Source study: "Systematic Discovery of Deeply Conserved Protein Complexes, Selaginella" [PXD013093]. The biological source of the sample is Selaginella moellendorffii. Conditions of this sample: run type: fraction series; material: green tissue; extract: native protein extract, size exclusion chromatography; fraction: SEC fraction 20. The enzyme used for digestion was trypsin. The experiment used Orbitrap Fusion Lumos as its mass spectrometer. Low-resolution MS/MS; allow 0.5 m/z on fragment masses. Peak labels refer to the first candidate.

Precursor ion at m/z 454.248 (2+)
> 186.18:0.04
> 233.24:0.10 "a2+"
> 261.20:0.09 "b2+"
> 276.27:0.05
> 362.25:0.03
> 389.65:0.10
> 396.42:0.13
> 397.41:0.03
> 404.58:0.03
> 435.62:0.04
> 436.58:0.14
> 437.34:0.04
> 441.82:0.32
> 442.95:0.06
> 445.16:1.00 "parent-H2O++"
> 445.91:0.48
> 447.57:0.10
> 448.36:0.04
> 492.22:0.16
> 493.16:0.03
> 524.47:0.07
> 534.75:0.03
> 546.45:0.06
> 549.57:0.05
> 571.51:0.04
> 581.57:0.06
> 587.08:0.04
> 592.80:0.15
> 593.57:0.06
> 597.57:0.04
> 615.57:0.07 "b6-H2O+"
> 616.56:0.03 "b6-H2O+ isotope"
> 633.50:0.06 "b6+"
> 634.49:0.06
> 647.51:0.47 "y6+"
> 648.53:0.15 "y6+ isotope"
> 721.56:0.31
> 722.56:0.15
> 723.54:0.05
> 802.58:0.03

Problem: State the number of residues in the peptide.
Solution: 8 residues long.

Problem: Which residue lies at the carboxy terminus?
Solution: Lysine, K.

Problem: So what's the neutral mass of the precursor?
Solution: It is 906.481 Da, since (m/z − 1.00728) × 2 gives that value.

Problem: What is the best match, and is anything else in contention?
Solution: FLTSPSQK
Confidence: high, 90%